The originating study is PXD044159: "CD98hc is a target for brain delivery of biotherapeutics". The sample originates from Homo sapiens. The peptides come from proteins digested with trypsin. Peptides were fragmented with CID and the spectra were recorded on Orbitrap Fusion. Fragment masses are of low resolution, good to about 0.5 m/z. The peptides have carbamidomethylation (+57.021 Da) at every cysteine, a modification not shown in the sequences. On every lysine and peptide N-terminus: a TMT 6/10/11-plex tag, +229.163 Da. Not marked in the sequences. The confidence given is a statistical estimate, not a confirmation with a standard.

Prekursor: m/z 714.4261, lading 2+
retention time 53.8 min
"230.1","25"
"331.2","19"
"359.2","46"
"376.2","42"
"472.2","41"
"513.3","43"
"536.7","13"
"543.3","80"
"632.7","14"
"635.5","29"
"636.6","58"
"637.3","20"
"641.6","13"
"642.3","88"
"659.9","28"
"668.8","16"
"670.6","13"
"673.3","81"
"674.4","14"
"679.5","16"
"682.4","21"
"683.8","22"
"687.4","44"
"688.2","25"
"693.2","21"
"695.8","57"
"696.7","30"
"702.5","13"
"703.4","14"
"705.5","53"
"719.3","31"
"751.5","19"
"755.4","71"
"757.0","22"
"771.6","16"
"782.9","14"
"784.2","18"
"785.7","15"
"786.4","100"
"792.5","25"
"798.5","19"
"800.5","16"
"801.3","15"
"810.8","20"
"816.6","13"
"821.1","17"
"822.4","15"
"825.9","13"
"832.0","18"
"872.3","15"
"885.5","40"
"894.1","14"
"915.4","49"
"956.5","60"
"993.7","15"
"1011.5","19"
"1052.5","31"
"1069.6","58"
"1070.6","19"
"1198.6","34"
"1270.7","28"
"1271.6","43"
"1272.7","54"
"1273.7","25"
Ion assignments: 376.2 y1; 513.3 y2; 673.3 y3; 786.4 y4; 885.5 y5; 956.5 y6; 1069.6 y7; 359.2 b1; 472.2 b2; 543.3 b3; 642.3 b4; 755.4 b5; 915.4 b6; 1052.5 b7; 331.2 a1; 705.5 prec-18^2+; 674.4 y3 M+1; 1070.6 y7 M+1
Top candidate: EIAVLCHK (prob. 99%)
Formula: C58[13C]8H112N14[15N]2O16S | Error: +0.3 ppm | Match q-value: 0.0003 | From protein: Amphiphysin (AMPH, P49418) | Protein's organism: Homo sapiens | Precursor neutral mass: 1426.838 Da